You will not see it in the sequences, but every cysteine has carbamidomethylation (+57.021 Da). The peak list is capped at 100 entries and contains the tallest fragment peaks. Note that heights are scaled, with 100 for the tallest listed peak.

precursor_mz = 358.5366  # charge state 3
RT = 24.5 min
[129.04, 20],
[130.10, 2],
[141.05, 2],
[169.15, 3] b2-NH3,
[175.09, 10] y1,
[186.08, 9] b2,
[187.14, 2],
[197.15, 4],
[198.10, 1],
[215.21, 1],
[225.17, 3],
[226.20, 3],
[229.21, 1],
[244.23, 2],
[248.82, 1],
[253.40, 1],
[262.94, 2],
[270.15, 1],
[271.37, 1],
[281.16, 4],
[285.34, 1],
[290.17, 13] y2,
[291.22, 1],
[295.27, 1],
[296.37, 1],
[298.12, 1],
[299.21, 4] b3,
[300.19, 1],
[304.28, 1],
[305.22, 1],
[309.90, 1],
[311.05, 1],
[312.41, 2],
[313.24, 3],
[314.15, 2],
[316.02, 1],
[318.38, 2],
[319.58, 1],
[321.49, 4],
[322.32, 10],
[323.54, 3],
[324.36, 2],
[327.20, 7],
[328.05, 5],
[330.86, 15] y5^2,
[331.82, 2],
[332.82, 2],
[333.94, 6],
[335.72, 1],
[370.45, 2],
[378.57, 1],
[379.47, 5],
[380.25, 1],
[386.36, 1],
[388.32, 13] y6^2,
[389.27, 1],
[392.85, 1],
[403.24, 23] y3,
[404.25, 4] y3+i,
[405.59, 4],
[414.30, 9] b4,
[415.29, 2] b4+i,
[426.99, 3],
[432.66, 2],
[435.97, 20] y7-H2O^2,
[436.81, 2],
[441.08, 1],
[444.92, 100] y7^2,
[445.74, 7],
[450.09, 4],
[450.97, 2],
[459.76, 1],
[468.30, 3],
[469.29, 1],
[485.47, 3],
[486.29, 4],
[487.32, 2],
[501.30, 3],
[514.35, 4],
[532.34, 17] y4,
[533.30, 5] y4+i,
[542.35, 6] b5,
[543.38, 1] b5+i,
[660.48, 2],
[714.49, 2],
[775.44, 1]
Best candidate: GKLDKELDR
Confidence: 0.99
Modified residues: none; Formula: C45H80N14O16; Theoretical neutral mass: 1072.5877 Da; Precursor mass error: +0.3 ppm; Residues whose order the peaks leave open: G1-K2

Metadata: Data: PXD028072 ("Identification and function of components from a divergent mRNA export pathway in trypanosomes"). The sample was obtained from Trypanosoma cruzi Dm28c. The study looks for protein interactors of the mRNA export factors TcSub2 and TceIF4AIII in Trypanosoma cruzi, to find new parts of the trypanosome mRNA maturation and export machinery. Each bait purification is paired with a wild-type control purification. Sample conditions: strain: Dm28c; treatment: pull-down bait TcSub2. Proteins were digested with trypsin. Instrument = LTQ Orbitrap XL ETD. Fragments were measured at unit resolution, so match them within 0.5 m/z.